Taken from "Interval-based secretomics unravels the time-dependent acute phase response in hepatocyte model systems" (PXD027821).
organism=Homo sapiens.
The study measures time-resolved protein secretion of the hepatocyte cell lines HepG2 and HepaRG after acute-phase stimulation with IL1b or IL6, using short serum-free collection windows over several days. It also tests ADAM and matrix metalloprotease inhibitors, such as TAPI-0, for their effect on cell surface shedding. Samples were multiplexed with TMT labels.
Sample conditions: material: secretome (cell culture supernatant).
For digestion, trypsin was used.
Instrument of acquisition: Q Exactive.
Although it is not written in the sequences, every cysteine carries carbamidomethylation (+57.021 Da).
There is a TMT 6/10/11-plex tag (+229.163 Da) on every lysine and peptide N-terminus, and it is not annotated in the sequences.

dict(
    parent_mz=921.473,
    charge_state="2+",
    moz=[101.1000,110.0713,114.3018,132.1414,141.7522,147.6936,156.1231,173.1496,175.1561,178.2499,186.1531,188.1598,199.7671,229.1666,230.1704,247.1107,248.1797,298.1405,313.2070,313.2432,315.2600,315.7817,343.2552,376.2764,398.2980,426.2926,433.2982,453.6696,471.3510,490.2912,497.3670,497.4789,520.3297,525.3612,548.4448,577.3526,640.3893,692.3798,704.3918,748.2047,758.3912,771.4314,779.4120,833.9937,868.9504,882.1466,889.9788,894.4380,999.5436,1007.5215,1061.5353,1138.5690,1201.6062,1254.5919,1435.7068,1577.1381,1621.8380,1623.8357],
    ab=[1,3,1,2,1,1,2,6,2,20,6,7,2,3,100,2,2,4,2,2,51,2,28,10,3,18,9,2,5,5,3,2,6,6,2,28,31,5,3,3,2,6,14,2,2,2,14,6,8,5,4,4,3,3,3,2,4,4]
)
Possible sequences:
1) IM(ox)VDMLDSDGSGK, confident, 99%
Chemical formula: C71[13C]8H134N16[15N]2O27S2
Calculated mass: 1840.9316 Da
Matched intensity: 73%
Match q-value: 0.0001
Source protein: Calpain-2 catalytic subunit (CAPN2, P17655)
Position in protein: 579-591
Observed mass: 1840.931 Da
Order not fixed by the main ion series: V3-D4
Fragment matches:
| m/z | ion |
|---|---|
| 376.2764 | y1 |
| 433.2982 | y2 |
| 520.3297 | y3 |
| 577.3526 | y4 |
| 692.3798 | y5 |
| 779.4120 | y6 |
| 894.4380 | y7 |
| 1007.5215 | y8 |
| 1138.5690 | y9 |
| 343.2552 | b1 |
| 490.2912 | b2 |
| 704.3918 | b4 |
| 1435.7068 | y12-CH4SO |
| 426.2926 | b2-CH4SO |
| 525.3612 | b3-CH4SO |
| 640.3893 | b4-CH4SO |
| 771.4314 | b5-CH4SO |
| 999.5436 | b7-CH4SO |
| 1201.6062 | b9-CH4SO |
| 315.2600 | a1 |
| 230.1704 | intact tag |